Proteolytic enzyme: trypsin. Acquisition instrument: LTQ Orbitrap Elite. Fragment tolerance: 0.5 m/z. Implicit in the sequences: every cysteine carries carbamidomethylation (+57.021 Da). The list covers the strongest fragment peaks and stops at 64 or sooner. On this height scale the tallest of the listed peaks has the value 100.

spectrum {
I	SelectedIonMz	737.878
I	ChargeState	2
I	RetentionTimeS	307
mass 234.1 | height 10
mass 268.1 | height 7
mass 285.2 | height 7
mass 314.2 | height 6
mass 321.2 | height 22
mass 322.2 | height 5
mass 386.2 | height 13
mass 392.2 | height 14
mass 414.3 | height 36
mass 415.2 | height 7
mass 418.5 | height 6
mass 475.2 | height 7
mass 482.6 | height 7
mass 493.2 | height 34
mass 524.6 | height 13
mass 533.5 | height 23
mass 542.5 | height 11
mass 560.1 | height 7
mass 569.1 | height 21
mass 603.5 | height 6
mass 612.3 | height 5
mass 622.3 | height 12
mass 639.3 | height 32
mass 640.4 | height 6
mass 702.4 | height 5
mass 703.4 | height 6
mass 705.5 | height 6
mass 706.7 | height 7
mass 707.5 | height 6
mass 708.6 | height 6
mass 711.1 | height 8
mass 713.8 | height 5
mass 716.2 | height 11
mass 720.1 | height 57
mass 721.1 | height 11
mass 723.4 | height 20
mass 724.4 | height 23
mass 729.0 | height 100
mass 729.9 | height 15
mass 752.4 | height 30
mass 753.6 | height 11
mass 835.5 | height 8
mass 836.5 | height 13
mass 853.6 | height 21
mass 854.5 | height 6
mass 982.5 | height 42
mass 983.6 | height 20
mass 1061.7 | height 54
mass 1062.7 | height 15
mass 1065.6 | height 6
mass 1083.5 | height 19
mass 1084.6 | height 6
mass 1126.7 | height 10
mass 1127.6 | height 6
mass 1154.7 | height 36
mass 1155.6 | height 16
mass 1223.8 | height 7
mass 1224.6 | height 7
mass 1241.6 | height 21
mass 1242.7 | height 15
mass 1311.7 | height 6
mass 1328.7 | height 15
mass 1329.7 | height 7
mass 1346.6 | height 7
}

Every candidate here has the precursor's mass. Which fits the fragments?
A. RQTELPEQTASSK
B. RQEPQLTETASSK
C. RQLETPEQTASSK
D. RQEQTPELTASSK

B, sequence RQEPQLTETASSK.

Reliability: 99%
Annotated peaks:
729.0: precursor-H2O(2+)
1061.7: y(10)
982.5: b(8)
414.3: b(3)
1154.7: b(10)
493.2: y(5)
639.3: b(5)
752.4: b(6)
724.4: a(6)
321.2: y(3)
1241.6: b(11)
853.6: b(7)
723.4: y(7)
983.6: b(8) M+1
1083.5: b(9)
1155.6: b(10) M+1
1242.7: b(11) M+1
1328.7: b(12)
1062.7: y(10) M+1
392.2: y(4)
836.5: y(8)
386.2: a(3)
622.3: y(6) or b(5)-NH3
753.6: b(6) M+1
542.5: b(9)(2+)
234.1: y(2)
835.5: b(7)-H2O
1329.7: b(12) M+1
1224.6: b(11)-NH3
285.2: b(2)
475.2: y(5)-H2O
415.2: b(3) M+1
268.1: b(2)-NH3
640.4: b(5) M+1
854.5: b(7) M+1
1084.6: b(9) M+1
1311.7: b(12)-NH3
1065.6: b(9)-H2O